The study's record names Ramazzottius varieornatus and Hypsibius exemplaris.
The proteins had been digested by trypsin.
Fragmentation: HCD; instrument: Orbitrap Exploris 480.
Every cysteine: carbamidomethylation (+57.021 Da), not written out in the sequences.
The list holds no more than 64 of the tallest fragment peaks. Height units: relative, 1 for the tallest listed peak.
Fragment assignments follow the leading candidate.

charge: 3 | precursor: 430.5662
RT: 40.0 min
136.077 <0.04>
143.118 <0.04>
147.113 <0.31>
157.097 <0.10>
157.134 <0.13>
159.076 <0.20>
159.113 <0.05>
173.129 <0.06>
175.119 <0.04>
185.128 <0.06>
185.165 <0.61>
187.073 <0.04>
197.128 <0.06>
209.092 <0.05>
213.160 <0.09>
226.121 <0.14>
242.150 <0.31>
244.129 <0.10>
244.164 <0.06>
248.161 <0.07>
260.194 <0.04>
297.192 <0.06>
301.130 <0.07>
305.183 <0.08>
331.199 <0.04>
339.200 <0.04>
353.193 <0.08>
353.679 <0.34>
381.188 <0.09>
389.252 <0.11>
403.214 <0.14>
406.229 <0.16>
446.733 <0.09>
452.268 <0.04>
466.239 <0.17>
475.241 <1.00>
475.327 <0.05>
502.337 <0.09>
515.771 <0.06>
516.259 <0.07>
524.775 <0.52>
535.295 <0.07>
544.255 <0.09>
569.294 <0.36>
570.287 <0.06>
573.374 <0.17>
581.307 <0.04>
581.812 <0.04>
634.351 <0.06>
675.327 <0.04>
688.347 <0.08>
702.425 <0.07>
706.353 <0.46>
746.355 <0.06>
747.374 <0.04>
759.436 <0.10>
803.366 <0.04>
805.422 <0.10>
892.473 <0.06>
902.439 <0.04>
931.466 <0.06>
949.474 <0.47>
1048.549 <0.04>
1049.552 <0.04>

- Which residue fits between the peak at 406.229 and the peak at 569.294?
  The spacing of 163.065 matches tyrosine (Y), whose residue mass is 163.063.

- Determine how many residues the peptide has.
  13 residues long.

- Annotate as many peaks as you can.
  147.11 y1 +K; 248.16 y2 +T; 305.18 y3 +G; 406.23 y4 +T; 569.29 y5 +Y; 706.35 y6 +H; 353.68 y6^2; 805.42 y7 +V; 403.21 y7^2; 446.73 y8^2 +S; 949.47 y9 +G; 475.24 y9^2; 1048.55 y10 +V; 524.78 y10^2; 242.15 b3 +GAL; 688.35 y6-H2O; 931.47 y9-H2O; 466.24 y9-H2O^2; 515.77 y10-H2O^2; 516.26 y10-NH3^2; 157.10 int. VG; 157.13 int. AL-CO; 159.08 int. TG; 185.13 int. AL; 185.17 int. LV-CO; 213.16 int. LV; 226.12 int. VGS-H2O; 244.13 int. VGS; 301.13 int. HY; 381.19 int. GSVH; 136.08 Imm-Y; 1049.55 y10 iso1

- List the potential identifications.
  #1 GALVGSVHYTGTK, probability 99%

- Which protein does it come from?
  Secretory-abundant heat soluble protein 2 (SAHS2, J7MAN2, Ramazzottius varieornatus), residues 124 to 136.

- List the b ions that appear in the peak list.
  b3.

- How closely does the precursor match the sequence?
  Theory gives m/z 430.5665; the error is then -0.6 ppm.